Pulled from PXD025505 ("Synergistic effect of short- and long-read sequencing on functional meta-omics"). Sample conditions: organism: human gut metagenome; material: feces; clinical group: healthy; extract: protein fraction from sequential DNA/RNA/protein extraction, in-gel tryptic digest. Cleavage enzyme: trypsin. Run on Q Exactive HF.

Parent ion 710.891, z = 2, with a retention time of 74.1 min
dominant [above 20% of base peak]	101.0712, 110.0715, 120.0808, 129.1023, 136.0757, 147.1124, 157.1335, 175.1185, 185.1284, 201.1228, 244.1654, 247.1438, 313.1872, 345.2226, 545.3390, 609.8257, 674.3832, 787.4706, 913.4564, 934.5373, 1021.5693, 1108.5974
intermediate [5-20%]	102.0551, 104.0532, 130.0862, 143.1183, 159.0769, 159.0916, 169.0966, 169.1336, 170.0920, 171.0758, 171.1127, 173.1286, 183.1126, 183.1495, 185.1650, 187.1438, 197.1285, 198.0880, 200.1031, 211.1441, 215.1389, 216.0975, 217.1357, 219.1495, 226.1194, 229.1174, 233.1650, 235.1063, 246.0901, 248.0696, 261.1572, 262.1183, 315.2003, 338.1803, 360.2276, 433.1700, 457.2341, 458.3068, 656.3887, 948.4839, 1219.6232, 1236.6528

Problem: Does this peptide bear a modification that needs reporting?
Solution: No, nothing to report.

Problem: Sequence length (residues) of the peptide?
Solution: Peptide length = 13 residues.

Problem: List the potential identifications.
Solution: LAQSSFIESIGLR, 99%

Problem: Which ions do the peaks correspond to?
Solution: 101.0712 imm. Q, 102.0551 imm. E, 120.0808 imm. F, 143.1183 internal IG-CO, 157.1335 a(2), 171.1127 internal IG, 173.1286 internal SI-CO, 175.1185 y(1), 183.1126 internal SI-H2O, 185.1284 b(2), 198.0880 internal QS-H2O, 200.1031 internal AQ, 201.1228 internal SI, 216.0975 internal QS, 233.1650 internal FI-CO, 235.1063 internal SF, 261.1572 internal FI, 313.1872 b(3), 345.2226 y(3), 458.3068 y(4), 545.3390 y(5), 609.8257 y(11)-H2O(2+), 674.3832 y(6), 787.4706 y(7), 934.5373 y(8), 1021.5693 y(9), 1108.5974 y(10), 1219.6232 y(11)-NH3, 1236.6528 y(11)

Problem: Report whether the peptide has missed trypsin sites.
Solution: None were missed.

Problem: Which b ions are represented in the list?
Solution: b2 and b3.